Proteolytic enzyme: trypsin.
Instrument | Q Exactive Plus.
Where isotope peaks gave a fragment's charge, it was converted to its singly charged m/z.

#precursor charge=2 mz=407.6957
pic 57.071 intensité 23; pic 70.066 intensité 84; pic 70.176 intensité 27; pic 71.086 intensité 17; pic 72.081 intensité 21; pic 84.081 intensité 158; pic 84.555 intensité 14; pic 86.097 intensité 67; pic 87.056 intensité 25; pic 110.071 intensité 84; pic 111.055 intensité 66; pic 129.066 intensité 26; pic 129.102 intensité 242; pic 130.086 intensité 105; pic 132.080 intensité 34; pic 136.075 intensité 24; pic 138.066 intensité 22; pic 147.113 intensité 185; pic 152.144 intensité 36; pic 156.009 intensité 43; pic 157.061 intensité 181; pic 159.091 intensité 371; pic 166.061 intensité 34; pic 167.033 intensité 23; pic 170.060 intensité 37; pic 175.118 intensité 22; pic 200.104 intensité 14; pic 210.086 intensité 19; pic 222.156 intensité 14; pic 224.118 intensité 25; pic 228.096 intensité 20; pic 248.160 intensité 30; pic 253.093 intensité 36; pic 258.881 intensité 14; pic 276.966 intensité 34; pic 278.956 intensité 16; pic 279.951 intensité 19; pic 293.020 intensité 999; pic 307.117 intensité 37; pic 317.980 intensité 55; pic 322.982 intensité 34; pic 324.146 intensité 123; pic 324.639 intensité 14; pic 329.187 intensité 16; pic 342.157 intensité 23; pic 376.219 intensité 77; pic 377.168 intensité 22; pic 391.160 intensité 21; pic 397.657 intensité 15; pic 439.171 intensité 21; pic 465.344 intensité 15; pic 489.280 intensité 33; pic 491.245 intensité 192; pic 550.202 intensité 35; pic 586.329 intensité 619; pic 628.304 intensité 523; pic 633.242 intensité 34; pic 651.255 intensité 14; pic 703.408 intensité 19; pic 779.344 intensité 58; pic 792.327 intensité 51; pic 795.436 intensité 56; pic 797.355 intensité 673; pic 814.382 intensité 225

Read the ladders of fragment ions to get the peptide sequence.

Since the precursor at m/z 407.6957 has charge 2+, its neutral mass is 813.377 Da.

From the C-terminus, the y series, with water plus one proton (19.018) as its origin:
y1 147.113: +128.095 = K
y2 248.160: +101.047 = T
y 376.219: +128.059 = a mass that would fit Q, or A + G
y 491.245: +115.026 = D
y 628.304: +137.059 = H
Going from the last y ion to the whole peptide (MH+): 186.08 = W

b series, read from the N-terminus, starting from a proton (1.007):
b2 324.146: +323.139 = a mass that would fit H + W
b3 439.171: +115.025 = D

Sequence with mass gaps: WHD{128.059}TK.

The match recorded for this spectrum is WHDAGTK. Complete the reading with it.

Gap 128.059 -> AG (128.059)
Peptide mass: 813.377 Da (calculated).

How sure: very high
Peak labels:
* 147.113 = y_1 +K
* 248.160 = y_2 +T
* 376.219 = y_4 +AG
* 491.245 = y_5 +D
* 628.304 = y_6 +H
* 324.146 = b_2 +WH
* 439.171 = b_3 +D
* 129.102 = y_1-H2O
* 130.086 = y_1-NH3
* 814.382 = p
* 84.081 = imm. K-NH3
* 110.071 = imm. H
* 159.091 = imm. W